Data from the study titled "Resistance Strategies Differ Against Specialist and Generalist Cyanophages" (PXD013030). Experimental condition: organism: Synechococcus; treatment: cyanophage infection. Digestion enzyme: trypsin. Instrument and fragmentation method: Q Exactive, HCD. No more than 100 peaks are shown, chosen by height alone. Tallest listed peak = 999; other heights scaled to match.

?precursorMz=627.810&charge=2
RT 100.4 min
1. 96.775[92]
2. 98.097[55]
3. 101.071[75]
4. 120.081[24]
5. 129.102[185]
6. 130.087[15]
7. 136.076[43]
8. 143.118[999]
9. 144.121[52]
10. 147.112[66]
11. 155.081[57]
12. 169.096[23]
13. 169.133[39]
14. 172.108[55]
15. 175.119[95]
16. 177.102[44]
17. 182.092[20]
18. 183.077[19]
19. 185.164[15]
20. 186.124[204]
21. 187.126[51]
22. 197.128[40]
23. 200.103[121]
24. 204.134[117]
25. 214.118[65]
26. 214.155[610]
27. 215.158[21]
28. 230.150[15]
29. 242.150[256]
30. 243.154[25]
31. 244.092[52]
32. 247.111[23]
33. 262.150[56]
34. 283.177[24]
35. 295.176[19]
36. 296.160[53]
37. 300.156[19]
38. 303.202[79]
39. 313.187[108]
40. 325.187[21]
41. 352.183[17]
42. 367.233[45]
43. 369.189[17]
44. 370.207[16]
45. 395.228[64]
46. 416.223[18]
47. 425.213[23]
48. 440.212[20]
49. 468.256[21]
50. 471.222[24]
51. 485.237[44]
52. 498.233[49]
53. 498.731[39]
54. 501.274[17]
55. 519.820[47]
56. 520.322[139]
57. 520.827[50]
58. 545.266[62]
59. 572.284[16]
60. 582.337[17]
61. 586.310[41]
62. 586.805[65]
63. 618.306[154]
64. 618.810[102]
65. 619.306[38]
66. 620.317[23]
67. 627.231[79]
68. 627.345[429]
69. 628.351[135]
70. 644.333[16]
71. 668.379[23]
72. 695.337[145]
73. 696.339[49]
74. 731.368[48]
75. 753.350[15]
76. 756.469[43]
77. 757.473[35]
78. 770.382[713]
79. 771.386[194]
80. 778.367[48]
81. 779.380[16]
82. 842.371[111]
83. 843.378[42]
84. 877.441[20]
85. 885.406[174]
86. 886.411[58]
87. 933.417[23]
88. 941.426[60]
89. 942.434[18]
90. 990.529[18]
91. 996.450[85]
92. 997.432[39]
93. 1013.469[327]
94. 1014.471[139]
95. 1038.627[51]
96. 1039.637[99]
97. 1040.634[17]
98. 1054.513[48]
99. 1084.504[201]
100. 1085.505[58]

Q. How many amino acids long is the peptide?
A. It has 10 residues.

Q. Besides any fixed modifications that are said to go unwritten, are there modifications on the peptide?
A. Yes. Modification entry: carbamidomethylation on the N-terminus.

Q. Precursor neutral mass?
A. (m/z − 1.00728) × 2 = 1253.605 Da.

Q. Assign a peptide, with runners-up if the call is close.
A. [Carbamidomethyl]-LAQDPTFYSR
Est. probability: 85%
Could also be: none

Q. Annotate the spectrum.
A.
- 175.119: y1
- 262.150: y2
- 425.213: y3
- 572.284: y4
- 770.382: y6
- 885.406: y7
- 1013.469: y8
- 1084.504: y9
- 242.150: b2
- 370.207: b3
- 485.237: b4
- 753.350: y6-NH3
- 996.450: y8-NH3
- 498.233: y8-H2O++
- 143.118: a1
- 214.155: a2
- 244.092: int(QD)
- 101.071: Imm-Q
- 120.081: Imm-F
- 136.076: Imm-Y
- 144.121: a1 M+1
- 215.158: a2 M+1
- 243.154: b2 M+1
- 498.731: y8-H2O++ M+1
- 771.386: y6 M+1
- 886.411: y7 M+1
- 1014.471: y8 M+1
- 1085.505: y9 M+1
Further peaks fit a co-eluting peptide: QALVM[Oxidation]GYGDVGK/2 at m/z 627.31, with y1 147.112, b2 200.103, y2 204.134, y3 303.202, b3 313.187, y7 695.337, b7 779.380, y8 842.371